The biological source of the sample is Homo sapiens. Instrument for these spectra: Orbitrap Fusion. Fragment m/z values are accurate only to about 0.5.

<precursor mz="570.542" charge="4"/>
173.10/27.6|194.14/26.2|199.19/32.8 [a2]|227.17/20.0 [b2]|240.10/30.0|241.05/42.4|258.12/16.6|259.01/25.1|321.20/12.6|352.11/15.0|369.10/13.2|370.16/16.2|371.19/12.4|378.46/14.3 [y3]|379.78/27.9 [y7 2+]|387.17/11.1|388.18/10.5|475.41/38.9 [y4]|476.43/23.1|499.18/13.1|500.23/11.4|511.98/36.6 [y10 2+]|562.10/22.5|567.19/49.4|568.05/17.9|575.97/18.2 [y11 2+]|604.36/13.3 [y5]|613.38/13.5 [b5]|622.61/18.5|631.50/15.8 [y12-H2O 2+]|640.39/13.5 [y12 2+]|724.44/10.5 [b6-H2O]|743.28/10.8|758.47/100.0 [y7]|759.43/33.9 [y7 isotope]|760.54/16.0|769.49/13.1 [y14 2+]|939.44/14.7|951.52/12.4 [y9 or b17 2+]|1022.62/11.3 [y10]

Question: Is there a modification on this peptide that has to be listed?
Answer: Yes, this peptide has a heavy SILAC label on K13, a heavy SILAC label on K19 and a heavy SILAC label on K20.

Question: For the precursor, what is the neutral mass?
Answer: 2278.139 Da, from (m/z − 1.00728) × 4.

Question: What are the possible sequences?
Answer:
1. ILEQEEEEEQAGK(+8)PGEPSK(+8)K(+8) (near certain)

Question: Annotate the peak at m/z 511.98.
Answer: m/z 511.98 = y10 2+; the last 10 residues (AGKPGEPSKK), charge 2+.